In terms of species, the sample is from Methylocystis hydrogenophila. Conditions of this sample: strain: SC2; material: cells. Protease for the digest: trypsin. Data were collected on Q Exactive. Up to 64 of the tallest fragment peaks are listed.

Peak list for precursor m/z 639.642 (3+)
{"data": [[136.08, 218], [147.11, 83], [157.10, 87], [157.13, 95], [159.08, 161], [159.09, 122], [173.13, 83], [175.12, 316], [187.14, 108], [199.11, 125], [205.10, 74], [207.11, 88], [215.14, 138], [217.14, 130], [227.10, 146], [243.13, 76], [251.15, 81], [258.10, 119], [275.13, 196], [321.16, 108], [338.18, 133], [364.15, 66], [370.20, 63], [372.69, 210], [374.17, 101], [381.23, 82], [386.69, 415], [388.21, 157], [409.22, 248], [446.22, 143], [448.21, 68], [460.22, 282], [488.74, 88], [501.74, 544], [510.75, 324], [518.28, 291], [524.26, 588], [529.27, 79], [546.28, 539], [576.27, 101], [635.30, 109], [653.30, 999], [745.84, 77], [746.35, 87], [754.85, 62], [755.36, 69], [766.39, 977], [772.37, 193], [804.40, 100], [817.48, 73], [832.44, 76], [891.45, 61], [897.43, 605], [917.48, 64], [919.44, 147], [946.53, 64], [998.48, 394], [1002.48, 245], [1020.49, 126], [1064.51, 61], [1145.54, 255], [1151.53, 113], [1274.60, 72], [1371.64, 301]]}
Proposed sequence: SALHHPEFTMLEWYR
Posterior probability: 99%
Modifications: none
Theoretical neutral mass: 1915.9039 Da
Share of listed intensity explained: 84%
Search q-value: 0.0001
Observed mass: 1915.904 Da
Peak identities:
| m/z | ion |
|---|---|
| 136.08 | imm(Y) |
| 159.08 | b2 |
| 159.09 | imm(W) |
| 175.12 | y1 |
| 199.11 | int(PE-CO) |
| 215.14 | int(LE-CO) |
| 227.10 | int(PE) |
| 243.13 | int(LE) |
| 251.15 | int(LH) |
| 275.13 | int(HH) |
| 321.16 | y2-NH3 |
| 338.18 | y2 |
| 374.17 | int(PEF) |
| 381.23 | a4 |
| 386.69 | b7++ |
| 388.21 | int(LHH) |
| 409.22 | b4 |
| 460.22 | b8++ |
| 501.74 | b9-H2O++ |
| 510.75 | b9++ |
| 518.28 | a5 |
| 524.26 | y3 |
| 546.28 | b5 |
| 576.27 | b10++ |
| 635.30 | y4-H2O |
| 653.30 | y4 |
| 745.84 | y11-H2O++ |
| 746.35 | y11-H2O++ isotope |
| 754.85 | y11++ |
| 755.36 | y11++ isotope |
| 766.39 | y5 |
| 772.37 | b7 |
| 891.45 | a8 |
| 897.43 | y6 |
| 919.44 | b8 |
| 998.48 | y7 |
| 1002.48 | b9-H2O |
| 1020.49 | b9 |
| 1145.54 | y8 |
| 1151.53 | b10 |
| 1274.60 | y9 |
| 1371.64 | y10 |